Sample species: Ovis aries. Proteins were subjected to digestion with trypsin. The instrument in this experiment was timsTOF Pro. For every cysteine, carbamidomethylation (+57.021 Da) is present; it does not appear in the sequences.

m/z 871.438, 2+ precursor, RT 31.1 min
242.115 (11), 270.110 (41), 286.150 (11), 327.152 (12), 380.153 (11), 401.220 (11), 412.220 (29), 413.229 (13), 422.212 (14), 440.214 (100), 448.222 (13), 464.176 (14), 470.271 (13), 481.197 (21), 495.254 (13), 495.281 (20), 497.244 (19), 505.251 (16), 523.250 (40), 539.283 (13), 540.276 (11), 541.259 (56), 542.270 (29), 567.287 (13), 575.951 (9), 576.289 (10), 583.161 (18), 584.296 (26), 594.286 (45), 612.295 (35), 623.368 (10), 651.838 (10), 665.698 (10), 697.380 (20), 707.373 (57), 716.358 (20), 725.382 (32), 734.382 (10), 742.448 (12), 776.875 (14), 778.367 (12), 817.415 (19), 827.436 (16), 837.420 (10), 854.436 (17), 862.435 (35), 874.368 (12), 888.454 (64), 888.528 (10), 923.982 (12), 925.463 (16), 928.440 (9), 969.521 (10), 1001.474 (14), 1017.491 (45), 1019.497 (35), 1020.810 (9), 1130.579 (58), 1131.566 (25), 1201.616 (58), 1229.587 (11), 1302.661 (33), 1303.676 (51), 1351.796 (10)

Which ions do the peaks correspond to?
y6 at 716.358, y7 at 817.415, y8 at 888.454, y9 at 1017.491, y10 at 1130.579, y11 at 1201.616, y12 at 1302.661, y12++ at 651.838, b3 at 270.110, b5 at 440.214, b6 at 541.259, b7 at 612.295, b8 at 725.382, b9 at 854.436, b10 at 925.463, y4-NH3 at 470.271, b6-H2O at 523.250, b7-H2O at 594.286, b8-H2O at 707.373, a3 at 242.115, a5 at 412.220, prec-H2O++ at 862.435

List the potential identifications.
GPDGLTALEATDNQAIR
How sure: secure, 99%

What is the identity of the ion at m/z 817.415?
m/z 817.415 is labelled y7, which refers to the last 7 residues (TDNQAIR), charge 1+.

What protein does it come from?
Myotrophin (MTPN, A0AC11DNY9), residues 112 to 128; number of other genes with the same peptide: 1.